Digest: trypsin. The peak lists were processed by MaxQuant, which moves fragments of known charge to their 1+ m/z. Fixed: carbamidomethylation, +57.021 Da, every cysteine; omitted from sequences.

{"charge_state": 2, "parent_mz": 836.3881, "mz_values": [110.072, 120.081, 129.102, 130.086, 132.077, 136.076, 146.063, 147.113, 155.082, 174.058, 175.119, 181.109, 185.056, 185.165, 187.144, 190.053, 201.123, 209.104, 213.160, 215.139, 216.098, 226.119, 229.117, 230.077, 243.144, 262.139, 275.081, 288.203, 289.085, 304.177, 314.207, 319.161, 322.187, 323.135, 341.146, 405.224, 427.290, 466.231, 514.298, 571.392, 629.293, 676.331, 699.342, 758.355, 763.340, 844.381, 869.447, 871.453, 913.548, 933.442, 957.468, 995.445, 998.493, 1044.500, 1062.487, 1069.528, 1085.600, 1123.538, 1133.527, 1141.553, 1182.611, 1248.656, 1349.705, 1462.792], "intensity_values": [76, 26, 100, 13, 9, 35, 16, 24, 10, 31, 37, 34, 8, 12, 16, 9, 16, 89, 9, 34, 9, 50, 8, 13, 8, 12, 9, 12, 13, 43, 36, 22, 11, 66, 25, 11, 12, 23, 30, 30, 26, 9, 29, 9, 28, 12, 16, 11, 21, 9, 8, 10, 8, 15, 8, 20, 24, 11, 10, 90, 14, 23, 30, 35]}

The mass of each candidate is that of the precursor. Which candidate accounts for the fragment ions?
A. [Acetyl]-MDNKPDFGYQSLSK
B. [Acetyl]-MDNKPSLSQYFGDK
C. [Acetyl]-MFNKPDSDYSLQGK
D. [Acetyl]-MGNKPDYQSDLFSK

Candidate B. Matched b and y ions: 6 for A, 12 for B, 4 for C and 3 for D.

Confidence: very high, 99%
Fragment assignments: 120.081 F immonium, 129.102 y(1)-H2O+, 130.086 y(1)-NH3+, 136.076 Y immonium, 146.063 a(1)+, 147.113 y(1)+, 174.058 b(1)+, 262.139 y(2)+, 289.085 b(2)+, 319.161 y(3)+, 466.231 y(4)+, 629.293 y(5)+, 676.331 internal PSLSQY, 763.340 b(13)++, 844.381 y(7)+, 957.468 y(8)+, 1044.500 y(9)+, 1123.538 y(10)-H2O+, 1141.553 y(10)+